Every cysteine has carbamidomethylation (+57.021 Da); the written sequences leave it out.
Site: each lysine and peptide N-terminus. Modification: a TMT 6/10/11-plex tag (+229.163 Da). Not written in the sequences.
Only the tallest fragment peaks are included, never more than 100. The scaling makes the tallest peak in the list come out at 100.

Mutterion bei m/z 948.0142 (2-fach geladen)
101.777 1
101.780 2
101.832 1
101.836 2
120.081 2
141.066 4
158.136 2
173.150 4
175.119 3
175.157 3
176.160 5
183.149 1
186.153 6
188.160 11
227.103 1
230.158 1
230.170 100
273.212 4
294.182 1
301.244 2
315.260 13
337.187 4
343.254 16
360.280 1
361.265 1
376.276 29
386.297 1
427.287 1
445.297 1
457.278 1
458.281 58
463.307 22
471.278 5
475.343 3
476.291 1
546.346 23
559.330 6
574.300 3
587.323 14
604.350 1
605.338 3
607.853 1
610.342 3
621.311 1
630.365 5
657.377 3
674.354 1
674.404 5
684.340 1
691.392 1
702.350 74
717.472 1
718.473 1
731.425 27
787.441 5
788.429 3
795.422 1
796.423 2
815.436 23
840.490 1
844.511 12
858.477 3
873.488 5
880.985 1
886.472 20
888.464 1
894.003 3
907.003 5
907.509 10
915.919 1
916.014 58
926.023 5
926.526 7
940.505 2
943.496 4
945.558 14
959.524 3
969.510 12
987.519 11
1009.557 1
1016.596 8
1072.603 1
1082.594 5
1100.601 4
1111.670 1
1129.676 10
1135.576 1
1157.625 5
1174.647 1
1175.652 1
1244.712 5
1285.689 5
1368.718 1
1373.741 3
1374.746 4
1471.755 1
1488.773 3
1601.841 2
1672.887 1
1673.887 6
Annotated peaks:
376.276 → y(1) +K
463.307 → y(2) +S
610.342 → y(3) +M(ox)
795.422 → y(5) +GQ
1009.557 → y(7) +TL
343.254 → b(1) +L
458.281 → b(2) +D
587.323 → b(3) +E
702.350 → b(4) +D
815.436 → b(5) +L
886.472 → b(6) +A
987.519 → b(7) +T
1100.601 → b(8) +L
1157.625 → b(9) +G
1285.689 → b(10) +Q
445.297 → y(2)-H2O
546.346 → y(3)-CH4SO
674.404 → y(4)-CH4SO
731.425 → y(5)-CH4SO
844.511 → y(6)-CH4SO
945.558 → y(7)-CH4SO
1016.596 → y(8)-CH4SO
1129.676 → y(9)-CH4SO
1244.712 → y(10)-CH4SO
1373.741 → y(11)-CH4SO
1488.773 → y(12)-CH4SO
684.340 → b(4)-H2O
969.510 → b(7)-H2O
1082.594 → b(8)-H2O
1368.718 → b(11)-CH4SO
315.260 → a(1)
559.330 → a(3)
674.354 → a(4)
787.441 → a(5)
858.477 → a(6)
959.524 → a(7)
1072.603 → a(8)
916.014 → precursor-CH4SO++
230.170 → cleaved tag
1374.746 → y(11)-CH4SO isotope
Best match: LDEDLATLGQM(ox)SK, very strong, 99%
Calculated monoisotopic mass: 1894.0123 Da | Error: +0.8 ppm | Backbone bonds with an ion: 12 of 12 | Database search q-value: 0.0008 | Protein: Rho guanine nucleotide exchange factor 17 (Arhgef17, Q80U35) | Position in protein: 1373-1385

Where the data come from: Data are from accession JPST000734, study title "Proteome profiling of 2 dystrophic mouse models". The specimen is from Mus musculus. Sample details: strain: C57BL/6 background; material: tibialis anterior muscle; health: mixed: healthy and Duchenne muscular dystrophy models; time: 80 weeks of age; multiplexed genotypes: wild type, mdx, mdx52 (3 mice each); fraction: IEF fraction 16. Enzyme: trypsin. Spectra were recorded on Q Exactive using HCD fragmentation.